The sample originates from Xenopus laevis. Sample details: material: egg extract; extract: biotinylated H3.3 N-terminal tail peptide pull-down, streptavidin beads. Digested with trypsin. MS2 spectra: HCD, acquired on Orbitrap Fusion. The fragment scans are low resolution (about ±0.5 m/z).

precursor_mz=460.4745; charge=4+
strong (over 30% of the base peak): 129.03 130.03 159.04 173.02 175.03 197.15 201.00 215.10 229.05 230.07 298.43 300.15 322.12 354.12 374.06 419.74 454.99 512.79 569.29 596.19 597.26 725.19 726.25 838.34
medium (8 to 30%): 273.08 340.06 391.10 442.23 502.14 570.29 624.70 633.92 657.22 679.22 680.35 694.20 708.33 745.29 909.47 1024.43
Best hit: SGQTQAELDALEHHFR, 0.99
Modified residues: none | Calculated monoisotopic mass: 1837.8707 Da | Mass error: -1.0 ppm | Explained intensity: 55% | Cleavages seen: 12 of 15 | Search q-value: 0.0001 | Residues the ladder does not order: S1-Q3
Fragment annotation: 175.03 y1 | 322.12 y2 | 596.19 y4 | 725.19 y5 | 838.34 y6 | 419.74 y6(2+) | 909.47 y7 | 1024.43 y8 | 512.79 y8(2+) | 569.29 y9(2+) | 633.92 y10(2+) | 273.08 b3 | 374.06 b4 | 502.14 b5 | 442.23 y3-17 | 708.33 y5-17 | 624.70 y10-18(2+) | 597.26 y4 M+1 | 726.25 y5 M+1